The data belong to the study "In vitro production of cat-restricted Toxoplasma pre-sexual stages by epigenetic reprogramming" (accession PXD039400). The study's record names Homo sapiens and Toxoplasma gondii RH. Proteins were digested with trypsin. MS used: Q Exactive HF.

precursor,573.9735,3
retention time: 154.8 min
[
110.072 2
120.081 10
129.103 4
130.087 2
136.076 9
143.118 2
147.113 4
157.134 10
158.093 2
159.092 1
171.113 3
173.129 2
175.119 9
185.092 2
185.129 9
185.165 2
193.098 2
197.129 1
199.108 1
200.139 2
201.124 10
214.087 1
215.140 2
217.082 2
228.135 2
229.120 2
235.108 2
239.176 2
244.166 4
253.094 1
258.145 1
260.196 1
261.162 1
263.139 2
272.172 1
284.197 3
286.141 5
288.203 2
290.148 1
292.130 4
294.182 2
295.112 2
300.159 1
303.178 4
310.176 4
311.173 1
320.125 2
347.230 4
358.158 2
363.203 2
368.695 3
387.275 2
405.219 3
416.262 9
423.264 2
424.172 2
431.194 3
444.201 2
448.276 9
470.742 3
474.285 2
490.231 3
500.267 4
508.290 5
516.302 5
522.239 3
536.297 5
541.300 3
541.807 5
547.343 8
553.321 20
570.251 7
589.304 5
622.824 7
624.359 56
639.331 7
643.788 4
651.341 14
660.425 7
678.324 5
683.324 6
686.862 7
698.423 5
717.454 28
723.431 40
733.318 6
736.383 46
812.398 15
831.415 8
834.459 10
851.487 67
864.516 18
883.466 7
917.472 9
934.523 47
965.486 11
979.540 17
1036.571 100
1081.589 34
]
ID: ALVAGYFM[+15.9949]QVAHLQR (near certain)
Chemical formula: C78H122N22O20S | Precursor error: +3.5 ppm | Backbone bonds with an ion: 9 of 14 | Protein: RNA helicase (BN1205_022010, B6KK38) | Protein's organism: Toxoplasma gondii | Observed mass: 1718.899 Da | Order not fixed by the main ion series: A1-L2, A4-M8
Explained peaks: 110.072: immonium H | 120.081: immonium F | 136.076: immonium Y | 157.134: a2 | 158.093: y1-NH3 | 175.119: y1 | 185.129: b2 | 228.135: VAG internal | 284.197: b3 | 292.130: AGY internal | 303.178: y2 | 416.262: y3 | 522.239: FM[+15.9949]QV internal | 536.297: y4-NH3 | 553.321: y4 | 624.359: y5 | 723.431: y6 | 834.459: y7-NH3 | 851.487: y7 | 934.523: y8-CH4SO | 1081.589: y9-CH4SO